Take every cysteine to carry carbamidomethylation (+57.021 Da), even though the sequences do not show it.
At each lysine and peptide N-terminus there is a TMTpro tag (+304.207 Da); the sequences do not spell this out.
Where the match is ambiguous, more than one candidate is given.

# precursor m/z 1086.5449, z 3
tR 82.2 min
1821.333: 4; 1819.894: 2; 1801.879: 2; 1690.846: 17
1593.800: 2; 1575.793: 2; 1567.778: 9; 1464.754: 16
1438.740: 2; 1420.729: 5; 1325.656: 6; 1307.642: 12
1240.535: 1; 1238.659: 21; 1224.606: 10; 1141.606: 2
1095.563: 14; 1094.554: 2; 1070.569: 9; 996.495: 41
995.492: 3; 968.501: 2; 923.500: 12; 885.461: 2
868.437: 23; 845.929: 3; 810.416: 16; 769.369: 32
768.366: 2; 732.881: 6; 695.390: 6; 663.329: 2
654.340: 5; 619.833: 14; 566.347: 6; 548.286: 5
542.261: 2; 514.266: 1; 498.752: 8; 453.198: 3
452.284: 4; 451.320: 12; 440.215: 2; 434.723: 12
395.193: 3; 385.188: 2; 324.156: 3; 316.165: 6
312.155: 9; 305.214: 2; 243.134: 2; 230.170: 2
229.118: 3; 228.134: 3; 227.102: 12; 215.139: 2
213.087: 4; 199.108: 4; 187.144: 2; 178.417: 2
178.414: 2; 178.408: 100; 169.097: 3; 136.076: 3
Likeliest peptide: FSDDVQVETIEPEPEPAFIDEDK
Assignment confidence: 99%
Modified residues: only the fixed ones
Elemental formula: C133[13C]14H223N27[15N]4O51
Monoisotopic mass: 3256.6160 Da
Error: -1.0 ppm
Backbone bonds with an ion: 20 of 22
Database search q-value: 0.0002
Stretches of unproven order: S2-D3, P14-E15
Assignments: b6 (996.495) | b4 (769.369) | b5 (868.437) | y8 (1238.659) | y12 (1690.846) | y10 (1464.754) | y4 (810.416) | y8++ (619.833) | b7 (1095.563) | y5 (923.500) | int(EP) (227.102) | b9-H2O (1307.642) | y1 (451.320) | b8 (1224.606) | b11 (1567.778) | y6 (1070.569) | y10++ (732.881) | int(PAF) (316.165) | b9 (1325.656) | y3 (695.390) | y2 (566.347) | b10-H2O (1420.729) | b3 (654.340) | int(EP-CO) (199.108) | b1 (452.284) | y12++ (845.929) | int(EPEP) (453.198) | int(VE) (229.118) | int(PEP) (324.156) | int(VQ) (228.134) | int(PEPA) (395.193) | int(PA) (169.097) | int(TI-CO) (187.144) | y13-H2O (1801.879) | y13 (1819.894) | b10 (1438.740) | int(TI) (215.139) | int(PEPAF) (542.261) | a6 (968.501) | y11 (1593.800) | int(IE) (243.134) | y7 (1141.606) | y11-H2O (1575.793) | whole tag (305.214)

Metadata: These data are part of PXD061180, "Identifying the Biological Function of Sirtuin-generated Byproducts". The sample was obtained from Homo sapiens. Sample details: strain: HCT116; material: cell lysate; extract: soluble fraction after 48-58 °C heat gradient; multiplexed treatments: water control, O-acetyl-ADP-ribose, ADP-ribose, nicotinamide, NAD, AMP (1 mM each). Proteolytic enzyme: trypsin. Mass spectrometer: Orbitrap Fusion Lumos. Fragmentation method: HCD.